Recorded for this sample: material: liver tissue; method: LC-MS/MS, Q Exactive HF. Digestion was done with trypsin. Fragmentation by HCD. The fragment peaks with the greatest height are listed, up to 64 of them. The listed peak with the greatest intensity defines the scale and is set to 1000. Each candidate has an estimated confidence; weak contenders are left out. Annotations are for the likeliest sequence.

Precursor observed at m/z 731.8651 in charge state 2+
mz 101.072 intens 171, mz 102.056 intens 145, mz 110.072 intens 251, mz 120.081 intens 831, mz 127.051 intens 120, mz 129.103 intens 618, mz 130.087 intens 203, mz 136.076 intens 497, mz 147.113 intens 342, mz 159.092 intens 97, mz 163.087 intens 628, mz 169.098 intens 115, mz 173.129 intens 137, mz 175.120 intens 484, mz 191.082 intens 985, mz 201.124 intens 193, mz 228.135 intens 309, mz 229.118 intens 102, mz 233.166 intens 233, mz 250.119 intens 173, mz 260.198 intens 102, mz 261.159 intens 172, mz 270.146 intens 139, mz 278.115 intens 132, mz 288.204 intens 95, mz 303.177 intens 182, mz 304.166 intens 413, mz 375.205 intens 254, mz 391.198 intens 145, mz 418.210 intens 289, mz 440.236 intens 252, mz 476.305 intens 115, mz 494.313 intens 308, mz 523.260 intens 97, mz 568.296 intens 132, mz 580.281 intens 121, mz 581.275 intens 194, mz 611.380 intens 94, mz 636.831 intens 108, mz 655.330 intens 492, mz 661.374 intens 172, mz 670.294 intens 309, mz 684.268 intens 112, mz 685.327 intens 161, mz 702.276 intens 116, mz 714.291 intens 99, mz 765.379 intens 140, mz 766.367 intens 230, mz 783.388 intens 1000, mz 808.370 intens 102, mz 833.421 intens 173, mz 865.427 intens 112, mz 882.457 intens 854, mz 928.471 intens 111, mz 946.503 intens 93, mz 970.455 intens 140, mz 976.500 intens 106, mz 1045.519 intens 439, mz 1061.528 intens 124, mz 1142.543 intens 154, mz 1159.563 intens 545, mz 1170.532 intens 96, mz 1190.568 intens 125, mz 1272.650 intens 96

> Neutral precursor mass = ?
1461.716 Da, which is the difference m/z − 1.00728 multiplied by 2.

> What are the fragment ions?
175.120 y1 +R, 303.177 y2 +Q, 440.236 y3 +H, 568.296 y4 +Q, 655.330 y5 +S, 783.388 y6 +Q, 882.457 y7 +V, 1045.519 y8 +Y, 523.260 y8^2+, 1159.563 y9 +N, 580.281 y9^2+, 1272.650 y10 +L, 636.831 y10^2+, 191.082 b1 +(+43.01)-F, 304.166 b2 +L, 418.210 b3 +N, 581.275 b4 +Y, 765.379 y6-H2O, 766.367 y6-NH3, 865.427 y7-NH3, 1142.543 b9-H2O, 163.087 a1, 228.135 LN internal, 250.119 NY-CO internal, 278.115 NY internal, 391.198 LNY internal, 101.072 Q immonium, 110.072 H immonium, 120.081 F immonium, 136.076 Y immonium

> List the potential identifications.
(+43.01)-FLNYVQSQHQR, 99%

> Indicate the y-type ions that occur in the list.
y1, y2, y3, y4, y5, y6, y7, y8, y9 and y10.

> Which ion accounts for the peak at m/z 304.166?
The peak at m/z 304.166 is the ion b2, which here means the first 2 residues (FL), charge 1+.

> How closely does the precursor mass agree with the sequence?
The m/z should be 731.8629 in theory, so the error is +3.0 ppm.

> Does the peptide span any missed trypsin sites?
No missed sites.